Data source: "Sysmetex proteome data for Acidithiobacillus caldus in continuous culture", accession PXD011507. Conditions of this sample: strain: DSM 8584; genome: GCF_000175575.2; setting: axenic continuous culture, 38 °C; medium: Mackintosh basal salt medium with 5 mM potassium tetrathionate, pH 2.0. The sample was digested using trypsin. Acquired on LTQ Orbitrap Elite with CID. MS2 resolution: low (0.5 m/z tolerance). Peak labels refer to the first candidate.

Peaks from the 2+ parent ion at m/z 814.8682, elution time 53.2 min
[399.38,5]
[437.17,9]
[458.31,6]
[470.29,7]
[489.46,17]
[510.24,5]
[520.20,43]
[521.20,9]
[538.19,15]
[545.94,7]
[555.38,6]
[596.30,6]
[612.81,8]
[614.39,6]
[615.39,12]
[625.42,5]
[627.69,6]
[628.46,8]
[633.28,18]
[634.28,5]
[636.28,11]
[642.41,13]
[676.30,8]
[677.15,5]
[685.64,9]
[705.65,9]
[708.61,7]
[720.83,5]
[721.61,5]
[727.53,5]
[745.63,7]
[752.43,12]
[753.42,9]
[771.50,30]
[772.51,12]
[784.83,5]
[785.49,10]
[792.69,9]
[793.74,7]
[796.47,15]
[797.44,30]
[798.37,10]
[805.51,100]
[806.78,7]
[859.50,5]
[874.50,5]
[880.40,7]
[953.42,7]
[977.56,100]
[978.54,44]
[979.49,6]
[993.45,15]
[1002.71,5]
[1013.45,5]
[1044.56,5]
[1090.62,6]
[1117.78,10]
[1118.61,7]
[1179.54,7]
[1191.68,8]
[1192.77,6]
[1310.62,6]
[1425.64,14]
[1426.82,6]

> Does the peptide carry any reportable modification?
No, none to report.

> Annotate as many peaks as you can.
636.28	y5
953.42	y8
612.81	y10^2+
771.50	y13^2+
676.30	b6
880.40	b8
993.45	b9
1179.54	b10
1310.62	b11
1425.64	b12
805.51	precursor-H2O^2+
1426.82	b12 13C

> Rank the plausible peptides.
SMADRDGFIWMDGK (prob. 0.99)

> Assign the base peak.
m/z 805.51 represents precursor-H2O^2+, namely the whole peptide after loss of water.

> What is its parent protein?
Branched-chain-amino-acid aminotransferase (ilvE, A0A1E7YWG9), residues 2 to 15.

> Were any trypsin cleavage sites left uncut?
1, after R5.

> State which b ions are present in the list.
b6, b8, b9, b10, b11 and b12.